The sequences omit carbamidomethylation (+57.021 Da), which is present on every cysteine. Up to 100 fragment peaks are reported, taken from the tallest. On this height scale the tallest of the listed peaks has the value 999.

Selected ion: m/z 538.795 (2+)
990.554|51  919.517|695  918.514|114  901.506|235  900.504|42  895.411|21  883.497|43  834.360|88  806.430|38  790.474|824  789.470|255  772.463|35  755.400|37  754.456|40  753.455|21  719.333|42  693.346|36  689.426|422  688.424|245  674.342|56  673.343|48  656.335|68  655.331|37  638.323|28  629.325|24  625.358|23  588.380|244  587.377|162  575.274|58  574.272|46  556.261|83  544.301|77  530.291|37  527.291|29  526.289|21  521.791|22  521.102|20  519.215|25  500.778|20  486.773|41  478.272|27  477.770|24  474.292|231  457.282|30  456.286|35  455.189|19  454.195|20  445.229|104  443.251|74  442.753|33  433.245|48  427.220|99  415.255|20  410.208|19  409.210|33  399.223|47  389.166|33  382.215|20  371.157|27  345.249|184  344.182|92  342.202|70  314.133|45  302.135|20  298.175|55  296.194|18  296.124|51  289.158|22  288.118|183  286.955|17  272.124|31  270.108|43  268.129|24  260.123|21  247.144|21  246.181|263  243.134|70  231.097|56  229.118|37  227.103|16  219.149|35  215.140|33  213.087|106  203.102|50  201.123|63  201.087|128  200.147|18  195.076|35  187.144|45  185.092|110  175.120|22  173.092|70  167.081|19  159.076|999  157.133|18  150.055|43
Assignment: SAETTLEVVK
Estimated confidence: high, 99%
Formula: C46H81N11O18; Intensity explained: 37%; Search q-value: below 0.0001; Taxon: Aquifex aeolicus; Measured neutral mass: 1075.575 Da
Identified fragments:
- 246.181: y2+
- 345.249: y3+
- 474.292: y4+
- 587.377: y5+
- 688.424: y6+
- 789.470: y7+
- 918.514: y8+
- 159.076: b2+
- 288.118: b3+
- 389.166: b4+
- 456.286: y4-H2O+
- 900.504: y8-H2O+
- 270.108: b3-H2O+
- 371.157: b4-H2O+
- 260.123: a3+
- 302.135: int(AET)
- 342.202: int(LEV)
- 344.182: int(TLE)
- 443.251: int(TLEV)
- 445.229: int(ETTL)

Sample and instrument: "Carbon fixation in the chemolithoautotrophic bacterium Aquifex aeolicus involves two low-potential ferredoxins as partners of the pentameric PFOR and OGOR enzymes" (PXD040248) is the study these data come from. Sample source (organism): Aquifex aeolicus. Conditions of this sample: strain: VF5; material: cells; medium: SME mineral medium with thiosulfate under H2/CO2; time: late exponential phase; extract: total protein extract (5% SDS), S-Trap digestion. The proteins underwent trypsin digestion. Peptides were fragmented with HCD and the spectra were recorded on Q Exactive.